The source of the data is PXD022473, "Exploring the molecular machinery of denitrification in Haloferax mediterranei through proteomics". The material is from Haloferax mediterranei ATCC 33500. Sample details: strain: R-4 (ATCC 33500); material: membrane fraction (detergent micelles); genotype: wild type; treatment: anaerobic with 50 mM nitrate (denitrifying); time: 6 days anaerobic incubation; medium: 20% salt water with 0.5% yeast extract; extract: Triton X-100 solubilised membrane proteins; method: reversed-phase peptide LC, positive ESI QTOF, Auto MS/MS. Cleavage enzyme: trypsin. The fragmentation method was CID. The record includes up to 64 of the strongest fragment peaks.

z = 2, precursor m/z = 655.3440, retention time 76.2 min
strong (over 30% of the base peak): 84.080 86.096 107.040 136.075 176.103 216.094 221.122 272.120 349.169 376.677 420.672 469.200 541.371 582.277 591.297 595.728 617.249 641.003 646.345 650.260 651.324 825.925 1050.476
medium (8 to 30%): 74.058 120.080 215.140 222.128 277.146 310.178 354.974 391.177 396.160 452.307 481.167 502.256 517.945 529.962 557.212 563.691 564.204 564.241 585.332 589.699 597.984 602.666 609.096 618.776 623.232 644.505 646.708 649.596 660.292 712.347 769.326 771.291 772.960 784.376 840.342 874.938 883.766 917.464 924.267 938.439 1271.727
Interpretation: not identified
Observed mass: 1308.673 Da